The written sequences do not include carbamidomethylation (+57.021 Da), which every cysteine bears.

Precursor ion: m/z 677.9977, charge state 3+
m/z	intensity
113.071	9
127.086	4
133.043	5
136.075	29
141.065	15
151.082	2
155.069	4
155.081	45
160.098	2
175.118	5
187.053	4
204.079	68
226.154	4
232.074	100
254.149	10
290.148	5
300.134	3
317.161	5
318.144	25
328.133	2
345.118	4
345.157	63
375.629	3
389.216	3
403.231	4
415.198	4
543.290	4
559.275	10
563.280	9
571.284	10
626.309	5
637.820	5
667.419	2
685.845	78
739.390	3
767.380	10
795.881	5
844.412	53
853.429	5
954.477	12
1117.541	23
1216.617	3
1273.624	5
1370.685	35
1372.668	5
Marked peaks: 175.118 = y1 +R, 626.309 = y4 +CKY, 739.390 = y5 +L, 853.429 = y6 +N, 954.477 = y7 +T, 1117.541 = y8 +Y, 559.275 = y8++, 1216.617 = y9 +V, 1273.624 = y10 +G, 1370.685 = y11 +P, 685.845 = y11++, 767.380 = y12++ +Y, 795.881 = y13++ +G, 844.412 = y14++ +P, 563.280 = y14+++, 232.074 = b2 +CA, 345.157 = b3 +L, 133.043 = a1, 204.079 = a2, 317.161 = a3, 127.086 = PG-CO internal, 155.081 = PG internal, 254.149 = PGV internal, 318.144 = PGY internal, 415.198 = PGYP internal, 571.284 = PGYPGV internal, 136.075 = Y immonium
Candidate: CALPGYPGVYTNLCKYR
Confidence in the match: almost certain, 99%
Formula: C91H138N24O25S2
Theoretical neutral mass: 2030.9706 Da
Share of listed intensity explained: 89%
Backbone bonds with an ion: 13 of 16
Organism: Homo sapiens
Residues the ladder does not order: C1-A2, C14-Y16

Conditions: Sample from Homo sapiens. Digestion enzyme: trypsin. Fragmentation was done with HCD.